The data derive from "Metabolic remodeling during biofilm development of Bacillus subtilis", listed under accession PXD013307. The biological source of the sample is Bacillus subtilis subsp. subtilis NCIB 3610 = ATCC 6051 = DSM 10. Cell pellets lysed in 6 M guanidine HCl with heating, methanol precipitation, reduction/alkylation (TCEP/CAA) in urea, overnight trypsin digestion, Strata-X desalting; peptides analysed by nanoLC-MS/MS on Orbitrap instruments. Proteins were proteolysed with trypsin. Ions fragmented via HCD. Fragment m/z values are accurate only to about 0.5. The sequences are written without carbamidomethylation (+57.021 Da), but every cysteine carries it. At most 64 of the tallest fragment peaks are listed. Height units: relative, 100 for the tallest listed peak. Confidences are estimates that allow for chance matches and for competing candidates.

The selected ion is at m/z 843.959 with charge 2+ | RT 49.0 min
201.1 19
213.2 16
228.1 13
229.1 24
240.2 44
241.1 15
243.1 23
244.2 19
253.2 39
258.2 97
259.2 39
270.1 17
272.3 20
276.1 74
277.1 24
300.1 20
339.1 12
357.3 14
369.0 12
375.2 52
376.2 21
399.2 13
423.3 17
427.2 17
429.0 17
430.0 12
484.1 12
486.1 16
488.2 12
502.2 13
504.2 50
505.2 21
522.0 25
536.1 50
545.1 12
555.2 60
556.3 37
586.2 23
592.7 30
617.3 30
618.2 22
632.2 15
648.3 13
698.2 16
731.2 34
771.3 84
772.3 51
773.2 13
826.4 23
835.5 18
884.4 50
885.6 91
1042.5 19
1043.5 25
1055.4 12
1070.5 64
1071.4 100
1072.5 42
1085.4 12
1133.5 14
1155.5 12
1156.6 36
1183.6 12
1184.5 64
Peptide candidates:
* IRLGDTDLWIEVEK 99%
Mods: none; Chemical formula: C76H123N19O24; Theoretical neutral mass: 1685.8988 Da; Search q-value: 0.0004; Taxon: Bacillus subtilis
Peak labels: b2-NH3 at 253.2 | b2 at 270.1 | y2 at 276.1 | y3 at 375.2 | b4-NH3 at 423.3 | y4 at 504.2 | y4 13C at 505.2 | b5 at 555.2 | y5 at 617.3 | b7 at 771.3 | b7 13C at 772.3 | b8 at 884.4 | a9 at 1042.5 | b9 at 1070.5 | a10 at 1155.5 | b10 at 1183.6